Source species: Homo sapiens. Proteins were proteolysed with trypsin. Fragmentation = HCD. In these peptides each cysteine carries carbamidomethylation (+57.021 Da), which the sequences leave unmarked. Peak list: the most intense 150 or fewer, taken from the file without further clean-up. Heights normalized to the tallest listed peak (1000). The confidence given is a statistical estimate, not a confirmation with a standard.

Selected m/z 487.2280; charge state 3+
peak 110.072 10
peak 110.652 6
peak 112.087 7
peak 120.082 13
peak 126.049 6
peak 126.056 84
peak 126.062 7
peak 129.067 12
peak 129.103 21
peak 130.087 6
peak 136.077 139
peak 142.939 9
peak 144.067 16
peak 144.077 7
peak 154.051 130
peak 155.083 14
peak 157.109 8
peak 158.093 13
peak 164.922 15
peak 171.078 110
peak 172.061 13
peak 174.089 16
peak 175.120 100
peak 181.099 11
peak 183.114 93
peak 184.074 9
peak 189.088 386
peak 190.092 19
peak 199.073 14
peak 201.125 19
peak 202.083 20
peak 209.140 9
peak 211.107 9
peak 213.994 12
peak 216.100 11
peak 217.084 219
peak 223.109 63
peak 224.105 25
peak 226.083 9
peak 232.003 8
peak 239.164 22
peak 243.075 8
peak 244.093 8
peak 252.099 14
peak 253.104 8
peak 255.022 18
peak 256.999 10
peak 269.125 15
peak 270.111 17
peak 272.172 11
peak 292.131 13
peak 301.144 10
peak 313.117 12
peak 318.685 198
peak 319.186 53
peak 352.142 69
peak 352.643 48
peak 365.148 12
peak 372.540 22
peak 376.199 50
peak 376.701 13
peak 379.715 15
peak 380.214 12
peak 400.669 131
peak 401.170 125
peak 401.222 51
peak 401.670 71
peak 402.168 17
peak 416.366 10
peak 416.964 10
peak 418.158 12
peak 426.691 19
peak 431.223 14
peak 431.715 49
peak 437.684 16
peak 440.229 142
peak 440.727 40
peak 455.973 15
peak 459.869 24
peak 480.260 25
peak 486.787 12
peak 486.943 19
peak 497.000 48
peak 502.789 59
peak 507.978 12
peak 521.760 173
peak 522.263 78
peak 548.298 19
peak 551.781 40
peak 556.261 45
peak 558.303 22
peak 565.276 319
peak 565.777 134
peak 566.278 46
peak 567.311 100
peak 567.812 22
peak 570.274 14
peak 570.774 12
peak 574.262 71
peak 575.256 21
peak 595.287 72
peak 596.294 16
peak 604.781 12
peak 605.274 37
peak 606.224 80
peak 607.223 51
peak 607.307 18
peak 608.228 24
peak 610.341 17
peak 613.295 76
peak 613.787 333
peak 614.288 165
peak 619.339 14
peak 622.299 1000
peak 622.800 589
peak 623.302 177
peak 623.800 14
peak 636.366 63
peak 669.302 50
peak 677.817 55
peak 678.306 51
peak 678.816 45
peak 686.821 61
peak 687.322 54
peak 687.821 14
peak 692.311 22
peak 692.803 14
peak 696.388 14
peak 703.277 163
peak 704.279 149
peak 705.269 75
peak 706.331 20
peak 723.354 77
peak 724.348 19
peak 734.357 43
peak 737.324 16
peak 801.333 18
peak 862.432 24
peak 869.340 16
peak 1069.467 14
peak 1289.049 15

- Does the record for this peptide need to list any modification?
  Modifications to report: none.

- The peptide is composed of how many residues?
  Residues: 12.

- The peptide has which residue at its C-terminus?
  Arginine, R.

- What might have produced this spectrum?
  SENSYQDAFSRR 0.99

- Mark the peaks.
  112.087 = immonium R-NH3, 120.082 = immonium F, 136.077 = immonium Y, 157.109 = y1-H2O, 158.093 = y1-NH3, 174.089 = int. NS-CO, 175.120 = y1, 184.074 = int. NS-H2O, 189.088 = a2, 190.092 = a2 M+1, 199.073 = b2-H2O, 202.083 = int. NS, 216.100 = int. EN-CO, 217.084 = b2, 226.083 = int. EN-H2O, 244.093 = int. EN, 292.131 = int. YQ, 313.117 = b3-H2O, 318.685 = y5^2, 319.186 = y5^2 M+1, 365.148 = int. NSY, 376.199 = y6^2, 376.701 = y6^2 M+1, 418.158 = b4, 431.223 = y7-H2O^2, 431.715 = y7-NH3^2, 440.229 = y7^2, 440.727 = y7^2 M+1, 521.760 = y8^2, 522.263 = y8^2 M+1, 548.298 = y4-NH3, 565.276 = y9^2, 565.777 = y9^2 M+1, 566.278 = y9^2 M+2, 613.295 = y10-H2O^2, 613.787 = y10-NH3^2, 614.288 = y10-NH3^2 M+1, 619.339 = y5-NH3, 622.299 = y10^2, 622.800 = y10^2 M+1, 623.302 = y10^2 M+2, 623.800 = y10^2 M+3, 636.366 = y5, 677.817 = y11-H2O^2, 678.306 = y11-NH3^2, 686.821 = y11^2, 687.322 = y11^2 M+1, 687.821 = y11^2 M+2, 734.357 = y6-NH3

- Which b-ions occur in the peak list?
  b2 and b4.

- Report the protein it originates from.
  Histone-lysine N-methyltransferase SETD1A (SETD1A, O15047), residues 301 to 312.